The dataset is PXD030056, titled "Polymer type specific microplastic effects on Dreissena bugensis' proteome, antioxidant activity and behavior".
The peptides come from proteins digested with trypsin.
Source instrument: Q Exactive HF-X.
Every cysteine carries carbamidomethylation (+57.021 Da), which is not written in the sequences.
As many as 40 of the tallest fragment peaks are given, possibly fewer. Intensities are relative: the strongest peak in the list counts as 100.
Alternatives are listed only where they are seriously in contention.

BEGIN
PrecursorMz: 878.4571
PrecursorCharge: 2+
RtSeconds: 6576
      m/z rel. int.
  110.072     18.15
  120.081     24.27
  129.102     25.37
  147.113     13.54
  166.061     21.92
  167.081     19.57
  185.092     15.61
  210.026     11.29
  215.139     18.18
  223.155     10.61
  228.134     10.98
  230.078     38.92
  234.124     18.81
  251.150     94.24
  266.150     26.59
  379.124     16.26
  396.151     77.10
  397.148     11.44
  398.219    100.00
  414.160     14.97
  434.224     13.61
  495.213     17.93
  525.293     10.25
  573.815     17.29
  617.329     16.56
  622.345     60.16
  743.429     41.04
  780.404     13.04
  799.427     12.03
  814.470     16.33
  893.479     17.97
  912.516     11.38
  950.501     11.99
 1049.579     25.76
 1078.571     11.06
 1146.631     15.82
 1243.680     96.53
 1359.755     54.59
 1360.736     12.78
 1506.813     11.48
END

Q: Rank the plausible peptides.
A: DNPSVPPHLTAYLGFK
Est. probability: 99%
Other possibilities: nothing close

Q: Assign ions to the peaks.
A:
Imm-H 110.072
Imm-F 120.081
y1-H2O 129.102
y1 147.113
internal PS-H2O 167.081
internal PS 185.092
internal LT 215.139
b2 230.078
b4-H2O 396.151
b4 414.160
b5-H2O 495.213
y9^2 525.293
y10^2 573.815
y11^2 622.345
y7 799.427
y8 912.516
y9 1049.579
y10 1146.631
y11 1243.680
Looks chimeric with: IHFPLATYAPVISAEK/2 at m/z 878.99, with b2 251.150, b3 398.219, y4 434.224, y7 743.429, y8 814.470, y10 1078.571, y13 1359.755, y14 1506.813